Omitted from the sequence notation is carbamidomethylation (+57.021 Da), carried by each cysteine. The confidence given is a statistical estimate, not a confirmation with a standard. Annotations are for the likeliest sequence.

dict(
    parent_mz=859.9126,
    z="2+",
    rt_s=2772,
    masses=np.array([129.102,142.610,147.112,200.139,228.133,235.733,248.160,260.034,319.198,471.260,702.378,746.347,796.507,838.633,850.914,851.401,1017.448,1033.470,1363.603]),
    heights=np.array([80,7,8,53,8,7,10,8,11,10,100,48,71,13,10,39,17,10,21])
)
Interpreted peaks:
m/z 129.102: y1-H2O
m/z 147.112: y1
m/z 200.139: a2
m/z 228.133: b2
m/z 248.160: y2
m/z 319.198: y3
m/z 471.260: b4
m/z 702.378: y7
m/z 746.347: y14(2+)
m/z 850.914: prec-H2O(2+)
m/z 851.401: prec-NH3(2+)
m/z 1017.448: b9
m/z 1033.470: y10
m/z 1363.603: y13
First choice: NLKDNTDTDPSAQATK - 99%
Modifications: none
Mass error: -0.7 ppm
Intensity explained: 80%
Bond coverage: 8 of 15
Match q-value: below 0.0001

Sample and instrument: The sample was sourced from Trichoplax sp. H2. Conditions of this sample: material: whole animals. Proteolytic enzyme: trypsin. The measurements used Q Exactive as the mass spectrometer and HCD for fragmentation.